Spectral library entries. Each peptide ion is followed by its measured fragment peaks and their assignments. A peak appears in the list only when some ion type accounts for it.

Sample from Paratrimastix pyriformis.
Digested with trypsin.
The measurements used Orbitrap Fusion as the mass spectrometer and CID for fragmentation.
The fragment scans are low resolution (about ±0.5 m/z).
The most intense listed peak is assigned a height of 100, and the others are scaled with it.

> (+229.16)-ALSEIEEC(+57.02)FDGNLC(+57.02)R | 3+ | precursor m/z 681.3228
335.12 31 y2
441.34 7 y7++
448.23 18 y3
501.24 34 b7++ or b3
521.16 21 y8++
562.32 10 y4
581.31 18 b8++
585.84 17 y9++
602.23 7 y5-NH3
619.26 32 y5
620.31 8 y5 isotope
630.28 27 b4
650.24 10 y10++
654.77 10 b9++
725.48 5 b5-H2O
743.34 41 b5
744.53 8 b5 isotope
797.89 7 b12++
845.39 8 b13-H2O++
854.47 100 b13++ or b6-H2O
872.61 40 b6
881.35 27 y7
882.38 7 y7 isotope
934.51 11 b14++
1001.52 22 b7
1002.34 5 b7 isotope
1041.43 16 y8
1161.59 10 b8
1170.50 5 y9
How sure: 0.99

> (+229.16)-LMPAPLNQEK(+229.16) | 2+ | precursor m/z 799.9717
315.30 10 a1
343.32 36 b1
358.23 39 y1-H2O
376.30 21 y1
446.35 12 a2
457.29 28 b2-NH3
474.26 53 b2
479.16 7 y6++
505.22 6 y2
563.39 5 y8++
628.77 10 y9++
633.28 6 y3
642.39 22 b4
747.34 8 y4
791.29 91 prec-H2O++
957.55 40 y6
1028.61 6 y7
1125.68 100 y8
1126.71 18 y8 isotope
1223.75 19 b9
1224.76 8 b9 isotope
1256.78 28 y9
How sure: 0.99

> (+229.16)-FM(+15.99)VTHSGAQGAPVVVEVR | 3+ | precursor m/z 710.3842
274.23 12 y2
399.26 5 y7++
431.30 11 b5++
474.78 11 b6++
538.91 27 b8++
601.36 8 y5
603.01 59 b9++
631.67 60 b10++
634.92 22 y13++
667.01 100 b11++
704.54 12 prec-H2O+++
724.23 6 b4
797.41 84 y7
798.43 36 y7 isotope
861.43 15 b5
862.44 6 b5 isotope
925.53 36 y9
926.63 20 y9 isotope
928.63 22 b16++
1053.60 13 y10
1054.61 9 y10 isotope
1181.77 5 y12
1268.67 5 y13
How sure: 0.99